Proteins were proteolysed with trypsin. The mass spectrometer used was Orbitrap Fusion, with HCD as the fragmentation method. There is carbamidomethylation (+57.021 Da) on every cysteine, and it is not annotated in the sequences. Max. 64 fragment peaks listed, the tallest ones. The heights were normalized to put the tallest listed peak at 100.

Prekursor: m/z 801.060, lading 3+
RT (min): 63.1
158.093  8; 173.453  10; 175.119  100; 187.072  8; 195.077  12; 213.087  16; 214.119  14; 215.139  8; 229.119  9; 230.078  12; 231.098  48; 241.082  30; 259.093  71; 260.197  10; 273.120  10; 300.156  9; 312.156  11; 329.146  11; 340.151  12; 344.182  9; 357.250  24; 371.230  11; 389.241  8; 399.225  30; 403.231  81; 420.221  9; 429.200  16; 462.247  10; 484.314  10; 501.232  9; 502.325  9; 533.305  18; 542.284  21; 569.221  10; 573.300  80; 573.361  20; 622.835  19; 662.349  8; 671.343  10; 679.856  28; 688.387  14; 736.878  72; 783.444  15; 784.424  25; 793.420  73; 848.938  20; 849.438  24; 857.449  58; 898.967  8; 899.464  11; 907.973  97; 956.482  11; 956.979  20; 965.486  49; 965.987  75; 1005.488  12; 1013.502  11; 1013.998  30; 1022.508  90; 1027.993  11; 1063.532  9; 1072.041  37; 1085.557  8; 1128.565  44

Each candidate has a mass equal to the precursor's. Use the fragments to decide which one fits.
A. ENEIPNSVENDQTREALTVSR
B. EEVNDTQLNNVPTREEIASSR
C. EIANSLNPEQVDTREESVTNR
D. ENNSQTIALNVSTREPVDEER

B = EEVNDTQLNNVPTREEIASSR.

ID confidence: 99%
Peak annotations:
m/z 175.119: y1
m/z 907.973: y16^2
m/z 1022.508: y18^2
m/z 573.300: y10^2
m/z 965.987: y17^2 M+1
m/z 793.420: y14^2
m/z 736.878: y13^2
m/z 259.093: b2
m/z 857.449: y15^2
m/z 965.486: y17^2
m/z 231.098: a2
m/z 1128.565: y10-NH3
m/z 1072.041: y19^2
m/z 1013.998: y18-NH3^2
m/z 241.082: b2-H2O
m/z 679.856: y12^2
m/z 849.438: y15-NH3^2 M+1
m/z 956.979: y17-NH3^2
m/z 848.938: y15-NH3^2
m/z 622.835: y11^2
m/z 533.305: y5
m/z 214.119: int. VN
m/z 340.151: b3-H2O
m/z 230.078: int. ND
m/z 1013.502: y18-H2O^2
m/z 899.464: y16-NH3^2
m/z 956.482: y17-H2O^2
m/z 329.146: int. VND
m/z 569.221: b5-H2O
m/z 671.343: y12-NH3^2
m/z 1063.532: y19-NH3^2
m/z 420.221: y4
m/z 229.119: int. EV
m/z 158.093: y1-NH3
m/z 898.967: y16-H2O^2
m/z 662.349: y6